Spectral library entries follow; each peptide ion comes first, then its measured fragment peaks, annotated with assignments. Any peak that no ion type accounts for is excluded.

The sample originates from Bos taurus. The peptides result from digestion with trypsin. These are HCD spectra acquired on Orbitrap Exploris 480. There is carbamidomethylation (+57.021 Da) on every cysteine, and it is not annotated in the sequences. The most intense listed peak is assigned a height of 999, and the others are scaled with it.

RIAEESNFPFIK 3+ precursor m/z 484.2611
<pre>
120.081 999 "immonium F"
504.318 371 "y4"
470.272 368 "b4"
129.102 341 "y1-H2O"
147.113 341 "y1"
245.128 271 "int. FP"
800.390 260 "b7"
599.315 255 "b5"
130.086 226 "y1-NH3"
341.230 193 "b3"
260.197 168 "y2"
217.133 124 "int. FP-CO"
204.134 117 "y3(2+)"
571.321 113 "a5"
686.348 99 "b6"
651.386 99 "y5"
407.264 89 "y3"
668.340 85 "b6-H2O"
772.394 83 "a7"
358.212 70 "int. PFI"
270.193 70 "b2"
252.662 63 "y4(2+)"
313.234 58 "a3"
782.379 53 "b7-H2O"
202.082 48 "int. SN"
783.369 45 "b7-NH3"
</pre>
Confidence in the match: 99%

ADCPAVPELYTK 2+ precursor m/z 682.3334
<pre>
750.404 999 "y6"
133.043 819 "immonium C(cam)"
1017.562 501 "y9"
129.102 301 "y1-H2O"
147.113 226 "y1"
347.102 200 "b3"
136.076 197 "immonium Y"
340.187 158 "int. PEL"
849.472 152 "y7"
329.127 135 "int. CPA"
920.509 130 "y8"
130.086 117 "y1-NH3"
187.071 115 "b2"
524.309 109 "y4"
411.224 102 "y3"
268.165 97 "int. PAV"
503.251 89 "int. PELY"
509.285 82 "y9(2+)"
248.161 78 "y2"
319.107 64 "a3"
159.077 60 "a2"
732.394 56 "y6-H2O"
</pre>
Confidence in the match: 99%